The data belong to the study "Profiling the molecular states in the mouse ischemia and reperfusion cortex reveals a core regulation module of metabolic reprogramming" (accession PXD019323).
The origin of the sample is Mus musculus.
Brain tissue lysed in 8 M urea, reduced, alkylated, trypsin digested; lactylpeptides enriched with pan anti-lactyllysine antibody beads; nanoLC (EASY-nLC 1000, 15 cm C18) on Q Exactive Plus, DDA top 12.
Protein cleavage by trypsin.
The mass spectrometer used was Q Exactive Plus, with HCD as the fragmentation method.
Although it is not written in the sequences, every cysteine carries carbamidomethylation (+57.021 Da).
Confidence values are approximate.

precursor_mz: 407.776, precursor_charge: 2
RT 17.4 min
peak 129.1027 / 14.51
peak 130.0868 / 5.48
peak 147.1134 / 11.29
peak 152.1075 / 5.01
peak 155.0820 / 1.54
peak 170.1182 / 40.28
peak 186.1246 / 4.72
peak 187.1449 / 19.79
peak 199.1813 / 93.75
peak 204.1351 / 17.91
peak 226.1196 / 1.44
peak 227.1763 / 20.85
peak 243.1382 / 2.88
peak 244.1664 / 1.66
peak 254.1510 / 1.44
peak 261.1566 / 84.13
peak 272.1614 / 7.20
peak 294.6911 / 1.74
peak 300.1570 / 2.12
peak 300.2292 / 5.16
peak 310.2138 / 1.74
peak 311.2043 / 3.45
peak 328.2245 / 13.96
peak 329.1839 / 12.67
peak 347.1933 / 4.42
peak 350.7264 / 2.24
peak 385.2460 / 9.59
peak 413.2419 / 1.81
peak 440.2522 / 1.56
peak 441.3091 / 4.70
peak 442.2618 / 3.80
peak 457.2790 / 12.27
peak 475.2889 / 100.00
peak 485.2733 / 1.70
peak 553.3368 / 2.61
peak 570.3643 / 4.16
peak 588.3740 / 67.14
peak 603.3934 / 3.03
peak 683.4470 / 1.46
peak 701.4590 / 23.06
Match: LLIK(+86.04)GGK 60%; alternatively ILIK(+86.04)GGK 25%
Leucine and isoleucine cannot be told apart here.
Neutral mass: 813.537 Da
Explained peaks (best match):
- 129.10: y1-18
- 130.09: y1-17
- 147.11: y1
- 186.12: y2-18
- 199.18: a2
- 204.14: y2
- 227.18: b2
- 244.17: int K(+86.04)G-28
- 261.16: y3
- 272.16: int K(+86.04)G
- 294.69: y5(2+)
- 300.23: int IK(+86.04)-28
- 328.22: int IK(+86.04)
- 329.18: int K(+86.04)GG
- 385.25: int IK(+86.04)G
- 441.31: int LIK(+86.04)
- 457.28: y4-18
- 475.29: y4
- 588.37: y5
- 701.46: y6